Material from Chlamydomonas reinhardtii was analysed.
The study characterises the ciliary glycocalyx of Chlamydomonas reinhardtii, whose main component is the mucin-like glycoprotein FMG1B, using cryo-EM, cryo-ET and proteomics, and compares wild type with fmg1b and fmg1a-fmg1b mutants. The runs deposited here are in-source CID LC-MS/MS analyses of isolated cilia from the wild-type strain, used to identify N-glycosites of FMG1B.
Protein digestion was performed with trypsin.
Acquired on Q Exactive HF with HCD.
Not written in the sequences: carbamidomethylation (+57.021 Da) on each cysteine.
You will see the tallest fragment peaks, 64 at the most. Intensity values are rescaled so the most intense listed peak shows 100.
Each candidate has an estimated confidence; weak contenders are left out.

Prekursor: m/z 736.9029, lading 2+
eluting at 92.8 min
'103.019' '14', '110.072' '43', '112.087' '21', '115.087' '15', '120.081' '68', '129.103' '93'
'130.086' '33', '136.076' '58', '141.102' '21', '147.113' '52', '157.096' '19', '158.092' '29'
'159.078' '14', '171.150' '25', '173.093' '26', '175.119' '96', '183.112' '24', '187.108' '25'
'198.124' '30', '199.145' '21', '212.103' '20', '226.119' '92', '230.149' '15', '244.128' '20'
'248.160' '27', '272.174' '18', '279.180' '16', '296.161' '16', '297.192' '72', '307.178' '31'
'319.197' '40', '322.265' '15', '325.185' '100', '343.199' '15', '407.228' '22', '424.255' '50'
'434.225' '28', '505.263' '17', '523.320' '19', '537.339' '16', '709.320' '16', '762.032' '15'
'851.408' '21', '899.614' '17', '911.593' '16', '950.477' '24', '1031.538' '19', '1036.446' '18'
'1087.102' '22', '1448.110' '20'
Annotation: -
What it could be: not identified
Measured neutral mass: 1471.791 Da